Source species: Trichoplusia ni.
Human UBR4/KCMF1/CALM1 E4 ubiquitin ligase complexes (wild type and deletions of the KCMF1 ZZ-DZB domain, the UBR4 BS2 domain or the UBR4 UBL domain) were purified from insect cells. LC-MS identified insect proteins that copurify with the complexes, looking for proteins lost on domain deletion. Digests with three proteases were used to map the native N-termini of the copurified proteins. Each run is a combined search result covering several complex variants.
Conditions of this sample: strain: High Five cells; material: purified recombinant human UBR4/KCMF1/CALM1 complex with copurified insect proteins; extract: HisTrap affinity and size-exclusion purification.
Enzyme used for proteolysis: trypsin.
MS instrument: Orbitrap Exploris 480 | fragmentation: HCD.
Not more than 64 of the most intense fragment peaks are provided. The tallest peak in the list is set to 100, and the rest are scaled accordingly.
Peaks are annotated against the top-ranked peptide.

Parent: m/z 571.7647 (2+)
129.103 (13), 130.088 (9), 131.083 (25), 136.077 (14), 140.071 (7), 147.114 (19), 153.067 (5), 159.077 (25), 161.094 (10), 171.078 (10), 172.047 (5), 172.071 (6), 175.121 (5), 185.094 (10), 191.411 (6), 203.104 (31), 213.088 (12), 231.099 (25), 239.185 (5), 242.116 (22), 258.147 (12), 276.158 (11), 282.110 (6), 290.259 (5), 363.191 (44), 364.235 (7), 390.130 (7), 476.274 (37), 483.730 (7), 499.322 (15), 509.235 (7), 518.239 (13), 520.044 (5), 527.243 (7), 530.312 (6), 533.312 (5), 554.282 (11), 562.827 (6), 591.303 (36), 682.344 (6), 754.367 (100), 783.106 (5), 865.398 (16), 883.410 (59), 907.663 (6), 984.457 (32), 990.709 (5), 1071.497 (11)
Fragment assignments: y1 +K = 147.114, y2 +E = 276.158, y3 +S = 363.191, y4 +L = 476.274, y5 +D = 591.303, y6 +Y = 754.367, y7 +E = 883.410, y8 +T = 984.457, y9 +S = 1071.497, b2 +AS = 159.077, y1-H2O = 129.103, y1-NH3 = 130.088, y2-H2O = 258.147, y7-H2O = 865.398, y8-H2O++ = 483.730, y9-H2O++ = 527.243, b3-H2O = 242.116, a2 = 131.083, internal TE-CO = 203.104, internal TE-H2O = 213.088, internal TE = 231.099, imm. Y = 136.077
Leading candidate: ASTEYDLSEK (near certain)
PTMs: none
Formula: C48H75N11O21
Calculated monoisotopic mass: 1141.5139 Da
Intensity explained: 75%
Protein: 60S ribosomal protein L3 (LOC113506956, A0A7E5WYP5)
Protein positions: 303-312
Protein's organism: Trichoplusia ni
Observed mass: 1141.515 Da
Cleavage: one end was not made by the enzyme
Order not fixed by the main ion series: none